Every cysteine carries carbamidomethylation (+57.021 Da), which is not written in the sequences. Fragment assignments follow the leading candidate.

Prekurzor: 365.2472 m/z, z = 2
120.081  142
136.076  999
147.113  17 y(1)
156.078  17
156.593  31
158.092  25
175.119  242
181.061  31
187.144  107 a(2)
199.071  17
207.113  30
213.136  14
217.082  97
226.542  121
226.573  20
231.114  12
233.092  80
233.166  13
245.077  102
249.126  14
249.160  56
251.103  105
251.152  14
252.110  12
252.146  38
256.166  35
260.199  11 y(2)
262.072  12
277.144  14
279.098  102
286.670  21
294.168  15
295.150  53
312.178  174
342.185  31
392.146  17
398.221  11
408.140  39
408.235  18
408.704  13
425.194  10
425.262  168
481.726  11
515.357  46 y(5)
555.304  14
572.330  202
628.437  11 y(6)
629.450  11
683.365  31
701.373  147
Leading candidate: TLAALIK - 0.90
PTMs: none
Molecular formula: C34H64N8O9
Matched intensity: 5%
Bond coverage: 4 of 6
Measured neutral mass: 728.480 Da
Residues whose order the peaks leave open: A3-L5

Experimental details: The biological source of the sample is Fomitopsis pinicola. For digestion, trypsin was used. Run on Orbitrap Exploris 480.